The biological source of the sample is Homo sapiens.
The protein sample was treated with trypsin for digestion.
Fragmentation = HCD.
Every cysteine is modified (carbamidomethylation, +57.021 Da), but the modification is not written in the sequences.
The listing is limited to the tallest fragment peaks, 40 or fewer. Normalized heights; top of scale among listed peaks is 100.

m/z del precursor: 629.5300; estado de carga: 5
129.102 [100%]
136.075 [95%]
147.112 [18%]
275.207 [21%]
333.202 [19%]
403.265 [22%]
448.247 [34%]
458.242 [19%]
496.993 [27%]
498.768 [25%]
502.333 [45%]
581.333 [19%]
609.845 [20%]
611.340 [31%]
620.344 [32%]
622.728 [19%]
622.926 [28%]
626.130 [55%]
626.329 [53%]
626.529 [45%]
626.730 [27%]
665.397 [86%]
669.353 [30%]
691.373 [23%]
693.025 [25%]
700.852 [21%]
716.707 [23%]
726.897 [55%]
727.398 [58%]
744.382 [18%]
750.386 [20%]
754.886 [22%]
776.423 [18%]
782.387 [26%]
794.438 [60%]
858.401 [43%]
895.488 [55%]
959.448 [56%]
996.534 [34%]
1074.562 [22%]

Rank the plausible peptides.
KKGKIYSLNEGYAKYFDAATTEYVQKK, 99%

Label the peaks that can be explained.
{"b2(2+)": 129.102, "Imm-Y": 136.075, "y1": 147.112, "y2": 275.207, "y5(2+)": 333.202, "y3": 403.265, "y7(2+)": 448.247, "y8(2+)": 498.768, "y4": 502.333, "b10(2+)": 581.333, "b11(2+)": 609.845, "parent-NH3(5+)": 626.130, "parent-NH3(5+) isotope": 626.329, "parent-NH3(5+) 2nd isotope": 626.529, "parent-NH3(5+) 3rd isotope": 626.730, "y5": 665.397, "b17(3+)": 669.353, "b12(2+)": 691.373, "b18(3+)": 693.025, "y12(2+)": 700.852, "b19(3+)": 716.707, "b13(2+)": 726.897, "b13(2+) isotope": 727.398, "b20(3+)": 750.386, "y6-H2O": 776.423, "y13(2+)": 782.387, "y6": 794.438, "y7": 895.488, "y8": 996.534, "b19(2+)": 1074.562}

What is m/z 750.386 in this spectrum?
You are looking at b20(3+) at m/z 750.386, which corresponds to the first 20 residues (KKGKIYSLNEGYAKYFDAAT), charge 3+.

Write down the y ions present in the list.
y1, y2, y3, y4, y5, y6, y7, y8, y12 and y13.

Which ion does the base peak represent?
The ion at m/z 129.102 is b2(2+), corresponding to the first 2 residues (KK), charge 2+.